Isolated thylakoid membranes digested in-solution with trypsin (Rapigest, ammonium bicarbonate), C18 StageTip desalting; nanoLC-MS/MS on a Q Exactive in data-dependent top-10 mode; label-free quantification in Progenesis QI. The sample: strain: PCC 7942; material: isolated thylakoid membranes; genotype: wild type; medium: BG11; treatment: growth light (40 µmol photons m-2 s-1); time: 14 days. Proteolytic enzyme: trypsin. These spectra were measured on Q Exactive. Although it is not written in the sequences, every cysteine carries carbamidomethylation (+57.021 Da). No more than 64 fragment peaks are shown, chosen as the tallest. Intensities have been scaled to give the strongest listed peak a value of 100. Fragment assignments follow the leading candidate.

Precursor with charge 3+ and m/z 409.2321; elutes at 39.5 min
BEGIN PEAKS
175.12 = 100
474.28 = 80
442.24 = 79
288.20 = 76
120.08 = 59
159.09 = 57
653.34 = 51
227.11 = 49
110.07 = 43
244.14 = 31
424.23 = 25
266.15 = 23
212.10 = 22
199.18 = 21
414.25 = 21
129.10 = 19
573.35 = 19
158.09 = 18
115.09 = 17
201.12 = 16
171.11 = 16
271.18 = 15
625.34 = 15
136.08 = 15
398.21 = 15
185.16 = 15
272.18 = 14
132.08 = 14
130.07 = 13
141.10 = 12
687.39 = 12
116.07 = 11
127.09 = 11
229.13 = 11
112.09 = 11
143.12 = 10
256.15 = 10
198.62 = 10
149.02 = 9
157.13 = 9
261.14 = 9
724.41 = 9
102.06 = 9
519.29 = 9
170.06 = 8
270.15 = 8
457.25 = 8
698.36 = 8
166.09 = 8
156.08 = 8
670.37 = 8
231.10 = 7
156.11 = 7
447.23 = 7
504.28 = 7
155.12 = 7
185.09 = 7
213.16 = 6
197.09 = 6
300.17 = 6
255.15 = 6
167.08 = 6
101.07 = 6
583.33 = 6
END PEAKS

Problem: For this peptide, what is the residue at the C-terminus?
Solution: Arginine (R).

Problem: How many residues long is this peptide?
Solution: The peptide has 10 residues.

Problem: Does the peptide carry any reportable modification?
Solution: No, none to report.

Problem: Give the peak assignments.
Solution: y1 at 175.12; y2 at 288.20; y3 at 474.28; y4 at 573.35; y5 at 687.39; b2 at 244.14; b4 at 442.24; b5++ at 270.15; b6 at 653.34; y1-NH3 at 158.09; y2-NH3 at 271.18; y3-NH3 at 457.25; y3-NH3++ at 229.13; y5-NH3 at 670.37; b2-NH3 at 227.11; b4-H2O at 424.23; b5-H2O++ at 261.14; a4 at 414.25; a6 at 625.34; internal-PN at 212.10; internal-WL-CO at 272.18; internal-WL at 300.17; immonium R-NH3 at 112.09; immonium W at 159.09

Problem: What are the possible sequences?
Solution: SRPTPNVWLR
Match confidence: very strong, 99%

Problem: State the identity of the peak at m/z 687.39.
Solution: m/z 687.39 is y5: the last 5 residues (NVWLR), charge 1+.

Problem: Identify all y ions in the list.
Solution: y1, y2, y3, y4 and y5.